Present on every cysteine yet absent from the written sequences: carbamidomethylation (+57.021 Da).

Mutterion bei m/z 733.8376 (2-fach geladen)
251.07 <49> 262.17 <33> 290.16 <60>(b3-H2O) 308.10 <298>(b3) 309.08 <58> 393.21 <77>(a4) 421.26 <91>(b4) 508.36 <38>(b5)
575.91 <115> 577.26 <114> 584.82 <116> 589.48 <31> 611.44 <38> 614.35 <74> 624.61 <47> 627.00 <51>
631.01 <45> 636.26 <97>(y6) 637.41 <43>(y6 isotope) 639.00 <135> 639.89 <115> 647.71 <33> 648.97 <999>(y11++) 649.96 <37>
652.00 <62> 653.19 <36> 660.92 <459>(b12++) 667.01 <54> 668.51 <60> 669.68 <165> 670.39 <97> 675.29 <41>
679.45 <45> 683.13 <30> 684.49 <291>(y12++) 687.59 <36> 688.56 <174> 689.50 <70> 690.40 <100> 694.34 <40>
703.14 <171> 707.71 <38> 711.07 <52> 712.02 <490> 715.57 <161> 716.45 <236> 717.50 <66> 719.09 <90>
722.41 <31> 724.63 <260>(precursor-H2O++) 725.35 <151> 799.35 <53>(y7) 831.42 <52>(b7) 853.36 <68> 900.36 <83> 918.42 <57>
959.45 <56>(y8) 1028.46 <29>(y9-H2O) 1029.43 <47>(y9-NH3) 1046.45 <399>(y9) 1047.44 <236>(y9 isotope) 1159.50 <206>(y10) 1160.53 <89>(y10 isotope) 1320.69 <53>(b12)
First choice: VAHISCYPGPTDK and a sodium ion in place of a proton (+21.982 Da), position not fixed by the fragments [90%]
From protein: Ribosomal protein L22p/L17e (Tb07.13M20.680, Q57Y86)
Position in protein: 198-210
Species: Trypanosoma brucei
Neutral mass: 1465.661 Da

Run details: This one is from Trypanosoma brucei brucei TREU927. Recorded for this sample: strain: TREU927; material: affinity-purified mitoribosomal small subunit assembly intermediate. enzyme=trypsin. Spectra from LTQ Orbitrap Elite. Fragments were measured at unit resolution, so match them within 0.5 m/z.